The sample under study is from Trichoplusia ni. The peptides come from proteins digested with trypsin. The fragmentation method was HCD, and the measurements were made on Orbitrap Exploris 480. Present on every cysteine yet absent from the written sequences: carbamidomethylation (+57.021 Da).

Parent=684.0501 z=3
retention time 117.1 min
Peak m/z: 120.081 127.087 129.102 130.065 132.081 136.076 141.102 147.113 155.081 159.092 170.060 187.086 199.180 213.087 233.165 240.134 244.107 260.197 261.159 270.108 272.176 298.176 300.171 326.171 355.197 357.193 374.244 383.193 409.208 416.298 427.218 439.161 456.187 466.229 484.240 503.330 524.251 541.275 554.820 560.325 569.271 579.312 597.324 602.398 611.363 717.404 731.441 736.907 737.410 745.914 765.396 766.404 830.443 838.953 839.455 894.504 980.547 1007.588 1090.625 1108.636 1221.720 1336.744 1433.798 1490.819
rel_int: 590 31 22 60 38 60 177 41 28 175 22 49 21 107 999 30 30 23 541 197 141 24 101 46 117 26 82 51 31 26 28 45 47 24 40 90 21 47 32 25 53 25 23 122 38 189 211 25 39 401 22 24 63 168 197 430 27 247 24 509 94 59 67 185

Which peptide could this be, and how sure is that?
FILWGPDITLYEVSRIK - firm

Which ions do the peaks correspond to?
a2: 233.165
imm(F): 120.081
b2: 261.159
y9: 1108.636
y7: 894.504
y13^2: 745.914
y8: 1007.588
y6: 731.441
internal GPD: 270.108
y14^2 iso1: 839.455
y12^2: 717.404
y13: 1490.819
imm(W): 159.092
y14^2: 838.953
internal LW-28: 272.176
y5: 602.398
internal PD: 213.087
internal LW: 300.171
y10: 1221.720
y4: 503.330
b3: 374.244
y12: 1433.798
y14-17^2: 830.443
imm(Y): 136.076
y11: 1336.744
internal GPDI: 383.193
internal WGPD: 456.187
internal PDI: 326.171
y1: 147.113
y13-18^2 iso1: 737.410
y10^2: 611.363
y9^2: 554.820
internal GP-28: 127.087
internal WG: 244.107
internal GP: 155.081
internal PDIT: 427.218
internal LWG: 357.193
y3: 416.298
b4: 560.325
y13-18^2: 736.907
y9-18: 1090.625
y2: 260.197
y1-18: 129.102

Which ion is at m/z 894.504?
The signal at m/z 894.504 is annotated y7: the last 7 residues (YEVSRIK), charge 1+.

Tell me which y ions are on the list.
y1, y2, y3, y4, y5, y6, y7, y8, y9, y10, y11, y12, y13 and y14.